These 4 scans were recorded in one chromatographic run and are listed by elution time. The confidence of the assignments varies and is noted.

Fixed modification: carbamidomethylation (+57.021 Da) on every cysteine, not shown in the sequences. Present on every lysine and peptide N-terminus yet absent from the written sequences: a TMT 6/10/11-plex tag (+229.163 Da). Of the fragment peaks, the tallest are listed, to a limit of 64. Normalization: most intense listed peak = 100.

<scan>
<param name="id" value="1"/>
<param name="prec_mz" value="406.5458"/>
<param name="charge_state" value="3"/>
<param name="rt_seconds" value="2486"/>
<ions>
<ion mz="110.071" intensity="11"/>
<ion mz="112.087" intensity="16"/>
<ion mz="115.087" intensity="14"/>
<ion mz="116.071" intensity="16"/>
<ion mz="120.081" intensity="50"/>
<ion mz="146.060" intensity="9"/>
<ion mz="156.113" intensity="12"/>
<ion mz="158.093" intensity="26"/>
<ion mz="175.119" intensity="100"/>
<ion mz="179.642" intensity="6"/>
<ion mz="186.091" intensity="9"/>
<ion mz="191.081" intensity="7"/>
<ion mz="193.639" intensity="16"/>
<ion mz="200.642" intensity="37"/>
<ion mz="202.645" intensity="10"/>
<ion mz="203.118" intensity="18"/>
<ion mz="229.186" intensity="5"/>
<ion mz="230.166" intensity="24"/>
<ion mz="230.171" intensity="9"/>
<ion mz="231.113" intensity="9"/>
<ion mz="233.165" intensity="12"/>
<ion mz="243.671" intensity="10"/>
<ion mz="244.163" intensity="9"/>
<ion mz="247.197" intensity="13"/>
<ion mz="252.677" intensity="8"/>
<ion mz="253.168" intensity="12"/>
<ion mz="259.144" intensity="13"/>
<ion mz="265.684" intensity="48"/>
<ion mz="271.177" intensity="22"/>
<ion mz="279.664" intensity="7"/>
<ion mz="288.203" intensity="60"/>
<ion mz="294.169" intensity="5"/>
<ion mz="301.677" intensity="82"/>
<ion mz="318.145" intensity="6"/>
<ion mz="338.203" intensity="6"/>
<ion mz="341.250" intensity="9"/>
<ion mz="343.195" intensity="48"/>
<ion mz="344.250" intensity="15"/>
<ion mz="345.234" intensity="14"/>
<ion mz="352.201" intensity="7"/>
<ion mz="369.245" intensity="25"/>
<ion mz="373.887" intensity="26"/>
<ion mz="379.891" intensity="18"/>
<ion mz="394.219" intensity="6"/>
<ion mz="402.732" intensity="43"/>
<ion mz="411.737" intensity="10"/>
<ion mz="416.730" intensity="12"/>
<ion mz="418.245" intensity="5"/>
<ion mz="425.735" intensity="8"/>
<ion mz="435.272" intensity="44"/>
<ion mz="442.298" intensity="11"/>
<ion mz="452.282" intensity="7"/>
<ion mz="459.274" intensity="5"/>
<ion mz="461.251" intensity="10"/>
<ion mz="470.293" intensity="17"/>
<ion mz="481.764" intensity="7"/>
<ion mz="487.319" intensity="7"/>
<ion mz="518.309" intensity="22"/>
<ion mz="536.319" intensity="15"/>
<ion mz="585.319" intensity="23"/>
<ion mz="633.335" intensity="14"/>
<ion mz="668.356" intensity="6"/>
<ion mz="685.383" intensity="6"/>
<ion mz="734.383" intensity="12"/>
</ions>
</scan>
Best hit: RTDT[Phospho]FLR, confident, 99%
Fragment ions:
* 112.087 = immonium R-NH3
* 120.081 = immonium F
* 158.093 = y1-NH3+
* 175.119 = y1+
* 193.639 = b1++
* 230.171 = tag ion
* 244.163 = b2++
* 271.177 = y2-NH3+
* 288.203 = y2+
* 301.677 = b3++
* 343.195 = b4-H3PO4++
* 373.887 = prec-H3PO4+++
* 416.730 = b5-H3PO4++
* 418.245 = y3-NH3+
* 435.272 = y3+
* 470.293 = b2-NH3+
* 487.319 = b2+
* 518.309 = y4-H3PO4+
* 585.319 = b3-NH3+
* 633.335 = y5-H3PO4+
* 685.383 = b4-H3PO4+
* 734.383 = y6-H3PO4+

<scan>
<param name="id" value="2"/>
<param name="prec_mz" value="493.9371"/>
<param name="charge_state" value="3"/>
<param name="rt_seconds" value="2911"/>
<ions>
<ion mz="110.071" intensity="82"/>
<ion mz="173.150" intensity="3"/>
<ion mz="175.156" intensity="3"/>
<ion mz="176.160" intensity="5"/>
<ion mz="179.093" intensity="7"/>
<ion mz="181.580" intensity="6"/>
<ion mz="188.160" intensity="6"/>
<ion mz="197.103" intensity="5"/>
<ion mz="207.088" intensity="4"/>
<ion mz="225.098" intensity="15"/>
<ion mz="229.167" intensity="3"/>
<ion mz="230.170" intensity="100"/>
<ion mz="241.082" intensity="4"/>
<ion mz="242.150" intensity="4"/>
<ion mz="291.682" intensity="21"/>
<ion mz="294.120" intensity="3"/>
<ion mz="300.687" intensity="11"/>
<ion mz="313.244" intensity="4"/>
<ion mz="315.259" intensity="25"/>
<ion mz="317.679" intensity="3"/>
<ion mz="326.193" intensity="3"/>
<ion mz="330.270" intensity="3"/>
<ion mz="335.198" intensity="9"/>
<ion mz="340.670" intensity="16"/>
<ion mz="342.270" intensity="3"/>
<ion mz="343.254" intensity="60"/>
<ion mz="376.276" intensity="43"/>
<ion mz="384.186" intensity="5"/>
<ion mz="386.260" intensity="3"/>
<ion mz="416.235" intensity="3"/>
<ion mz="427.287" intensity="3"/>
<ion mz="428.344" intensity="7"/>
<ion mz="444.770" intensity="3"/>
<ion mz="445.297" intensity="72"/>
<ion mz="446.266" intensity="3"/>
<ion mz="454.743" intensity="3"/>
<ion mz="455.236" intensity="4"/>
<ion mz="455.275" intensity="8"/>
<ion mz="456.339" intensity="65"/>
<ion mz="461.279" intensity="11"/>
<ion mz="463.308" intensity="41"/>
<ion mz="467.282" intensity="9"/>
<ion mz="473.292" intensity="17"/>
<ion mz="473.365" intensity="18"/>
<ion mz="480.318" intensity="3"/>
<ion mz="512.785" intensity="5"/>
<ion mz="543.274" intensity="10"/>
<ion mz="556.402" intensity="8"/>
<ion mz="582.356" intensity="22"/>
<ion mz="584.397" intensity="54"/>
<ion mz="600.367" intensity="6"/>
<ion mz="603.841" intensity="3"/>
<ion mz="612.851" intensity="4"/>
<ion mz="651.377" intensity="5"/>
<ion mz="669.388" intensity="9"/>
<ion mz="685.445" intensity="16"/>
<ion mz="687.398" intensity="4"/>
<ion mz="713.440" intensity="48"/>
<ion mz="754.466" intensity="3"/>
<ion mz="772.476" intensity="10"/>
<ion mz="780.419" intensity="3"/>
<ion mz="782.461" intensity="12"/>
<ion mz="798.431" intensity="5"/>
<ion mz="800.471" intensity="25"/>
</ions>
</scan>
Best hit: ILQESHS[Phospho]K, confident, 99%
Fragment ions:
* 110.071 = immonium H
* 197.103 = internal SH-CO
* 207.088 = internal SH-H2O
* 225.098 = internal SH
* 230.170 = tag ion
* 242.150 = internal LQ
* 291.682 = y3-H3PO4++
* 315.259 = a1+
* 335.198 = y4-H3PO4++
* 340.670 = y3++
* 343.254 = b1+
* 376.276 = y1+
* 384.186 = y4++
* 428.344 = a2+
* 445.297 = y2-H3PO4+
* 456.339 = b2+
* 461.279 = prec-H3PO4+++
* 543.274 = y2+
* 556.402 = a3+
* 582.356 = y3-H3PO4+
* 584.397 = b3+
* 669.388 = y4-H3PO4+
* 685.445 = a4+
* 713.440 = b4+
* 772.476 = a5+
* 782.461 = b5-H2O+
* 798.431 = y5-H3PO4+
* 800.471 = b5+

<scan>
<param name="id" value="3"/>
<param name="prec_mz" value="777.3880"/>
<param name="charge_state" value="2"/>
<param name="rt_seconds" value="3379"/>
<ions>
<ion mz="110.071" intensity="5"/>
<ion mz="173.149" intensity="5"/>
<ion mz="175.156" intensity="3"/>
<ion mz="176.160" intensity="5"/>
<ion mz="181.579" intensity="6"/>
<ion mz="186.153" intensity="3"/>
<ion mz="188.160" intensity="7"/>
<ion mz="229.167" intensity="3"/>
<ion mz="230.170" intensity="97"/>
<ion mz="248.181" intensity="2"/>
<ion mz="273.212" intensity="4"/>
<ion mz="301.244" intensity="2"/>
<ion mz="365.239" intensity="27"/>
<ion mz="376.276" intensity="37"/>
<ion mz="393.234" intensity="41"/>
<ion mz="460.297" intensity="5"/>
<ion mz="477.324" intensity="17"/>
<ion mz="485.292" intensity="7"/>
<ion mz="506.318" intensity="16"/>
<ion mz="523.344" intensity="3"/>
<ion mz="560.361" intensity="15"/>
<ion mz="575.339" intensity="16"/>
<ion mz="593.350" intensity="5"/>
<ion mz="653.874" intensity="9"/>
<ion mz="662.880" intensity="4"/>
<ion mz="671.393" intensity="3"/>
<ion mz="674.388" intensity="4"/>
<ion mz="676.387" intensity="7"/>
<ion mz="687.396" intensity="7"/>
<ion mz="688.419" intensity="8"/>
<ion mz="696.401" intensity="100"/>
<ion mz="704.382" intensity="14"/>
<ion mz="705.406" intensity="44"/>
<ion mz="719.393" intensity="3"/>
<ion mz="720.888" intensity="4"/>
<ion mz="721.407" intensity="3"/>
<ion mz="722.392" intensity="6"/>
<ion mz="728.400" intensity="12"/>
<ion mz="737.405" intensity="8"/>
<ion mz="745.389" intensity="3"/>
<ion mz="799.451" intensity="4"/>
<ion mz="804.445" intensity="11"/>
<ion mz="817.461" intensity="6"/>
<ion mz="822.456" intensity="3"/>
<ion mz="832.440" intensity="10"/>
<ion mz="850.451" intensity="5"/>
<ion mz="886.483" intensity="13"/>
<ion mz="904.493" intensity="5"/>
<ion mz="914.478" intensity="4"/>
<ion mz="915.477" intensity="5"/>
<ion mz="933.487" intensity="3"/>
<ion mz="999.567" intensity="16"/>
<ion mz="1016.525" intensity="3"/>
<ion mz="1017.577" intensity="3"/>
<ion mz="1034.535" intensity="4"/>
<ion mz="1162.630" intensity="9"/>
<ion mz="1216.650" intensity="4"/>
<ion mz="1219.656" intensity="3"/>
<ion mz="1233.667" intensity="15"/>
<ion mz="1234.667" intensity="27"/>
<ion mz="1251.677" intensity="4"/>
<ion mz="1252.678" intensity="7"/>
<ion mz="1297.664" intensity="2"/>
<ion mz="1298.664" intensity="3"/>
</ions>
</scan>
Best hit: YLS[Phospho]EQM[Oxidation]TK, possible, 60%; else YLSEQM[Oxidation]T[Phospho]K, possible, 40%
Localization is not certain.
Fragment ions for the leading candidate:
* 230.170 = tag ion
* 365.239 = a1+
* 376.276 = y1+
* 393.234 = b1+
* 460.297 = y2-NH3+
* 477.324 = y2+
* 506.318 = b2+
* 560.361 = y3-CH4SO+
* 575.339 = b3-H3PO4+
* 688.419 = y4-CH4SO+
* 704.382 = b4-H3PO4+
* 728.400 = prec-H3PO4++
* 745.389 = prec-CH4SO++
* 817.461 = y5-CH4SO+
* 832.440 = b5-H3PO4+

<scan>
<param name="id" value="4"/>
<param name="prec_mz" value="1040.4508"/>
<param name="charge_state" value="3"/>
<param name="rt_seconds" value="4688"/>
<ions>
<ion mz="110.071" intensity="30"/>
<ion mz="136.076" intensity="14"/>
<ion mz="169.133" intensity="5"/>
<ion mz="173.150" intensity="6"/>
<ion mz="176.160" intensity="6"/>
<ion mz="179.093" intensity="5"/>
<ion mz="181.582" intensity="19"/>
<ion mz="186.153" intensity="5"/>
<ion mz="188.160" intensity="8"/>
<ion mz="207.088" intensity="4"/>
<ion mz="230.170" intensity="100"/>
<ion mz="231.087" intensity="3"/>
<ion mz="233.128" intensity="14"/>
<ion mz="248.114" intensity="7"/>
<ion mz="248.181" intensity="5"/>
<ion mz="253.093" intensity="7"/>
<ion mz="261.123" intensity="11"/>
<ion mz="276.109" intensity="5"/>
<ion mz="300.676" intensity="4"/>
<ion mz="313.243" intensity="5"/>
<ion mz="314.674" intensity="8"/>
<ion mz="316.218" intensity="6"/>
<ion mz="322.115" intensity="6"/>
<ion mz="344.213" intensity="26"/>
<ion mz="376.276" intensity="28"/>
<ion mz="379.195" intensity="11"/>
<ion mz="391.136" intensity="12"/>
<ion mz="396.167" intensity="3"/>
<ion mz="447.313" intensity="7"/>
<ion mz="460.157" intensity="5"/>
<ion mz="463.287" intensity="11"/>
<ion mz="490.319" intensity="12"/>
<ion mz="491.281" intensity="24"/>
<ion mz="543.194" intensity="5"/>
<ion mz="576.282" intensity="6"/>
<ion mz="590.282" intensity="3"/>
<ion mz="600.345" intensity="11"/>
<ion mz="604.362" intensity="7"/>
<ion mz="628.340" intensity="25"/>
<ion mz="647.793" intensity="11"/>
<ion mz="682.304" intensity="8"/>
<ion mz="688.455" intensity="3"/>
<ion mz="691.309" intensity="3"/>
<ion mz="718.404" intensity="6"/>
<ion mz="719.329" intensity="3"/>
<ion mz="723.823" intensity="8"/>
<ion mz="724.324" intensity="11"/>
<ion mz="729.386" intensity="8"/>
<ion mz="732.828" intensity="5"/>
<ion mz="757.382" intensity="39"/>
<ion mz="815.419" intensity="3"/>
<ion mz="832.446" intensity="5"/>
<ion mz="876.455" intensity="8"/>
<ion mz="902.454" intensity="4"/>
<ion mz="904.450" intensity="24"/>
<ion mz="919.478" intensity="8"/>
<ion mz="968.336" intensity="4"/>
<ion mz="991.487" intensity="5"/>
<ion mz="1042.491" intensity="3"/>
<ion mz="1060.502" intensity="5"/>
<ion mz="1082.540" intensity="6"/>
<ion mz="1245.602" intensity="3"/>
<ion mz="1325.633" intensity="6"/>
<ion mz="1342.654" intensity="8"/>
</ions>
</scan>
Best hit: NFHEFSS[Phospho]HDS[Phospho]TVPYYSNNNNK, possible, 55%; else NFHEFSS[Phospho]HDST[Phospho]VPYYSNNNNK, unlikely, 25%; else NFHEFSSHDS[Phospho]T[Phospho]VPYYSNNNNK, unlikely, 15%
Localization is not certain.
Fragment ions for the leading candidate:
* 110.071 = immonium H
* 136.076 = immonium Y
* 230.170 = tag ion
* 233.128 = internal PY-CO
* 253.093 = internal HD
* 261.123 = internal PY
* 314.674 = b3++
* 316.218 = a1+
* 344.213 = b1+
* 376.276 = y1+
* 379.195 = b4++
* 463.287 = a2+
* 490.319 = y2+
* 491.281 = b2+
* 600.345 = a3+
* 604.362 = y3+
* 628.340 = b3+
* 718.404 = y4+
* 729.386 = a4+
* 757.382 = b4+
* 815.419 = y5-NH3+
* 832.446 = y5+
* 876.455 = a5+
* 902.454 = y6-NH3+
* 904.450 = b5+
* 919.478 = y6+
* 991.487 = b6+
* 1060.502 = b7-H3PO4+
* 1082.540 = y7+
* 1245.602 = y8+
* 1325.633 = y9-NH3+
* 1342.654 = y9+

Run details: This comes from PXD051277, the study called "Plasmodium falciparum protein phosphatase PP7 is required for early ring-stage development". The sample was prepared from Plasmodium falciparum 3D7. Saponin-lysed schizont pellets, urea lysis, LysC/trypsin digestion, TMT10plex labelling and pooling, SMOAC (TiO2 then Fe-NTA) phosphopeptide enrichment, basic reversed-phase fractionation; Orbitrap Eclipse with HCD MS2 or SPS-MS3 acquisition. Recorded for this sample: strain: 3D7 DiCre PP7-HA:loxP; material: schizonts (saponin-lysed parasite pellet); medium: RPMI 1640 with Albumax II in human erythrocytes; extract: SMOAC phosphopeptide enrichment, basic reversed-phase fractionation; tmt channels: vehicle (DMSO) vs rapamycin-induced PP7 disruption, 5 each; fraction: fraction 4. Digest: trypsin. Instrument: Orbitrap Eclipse; fragmentation: HCD.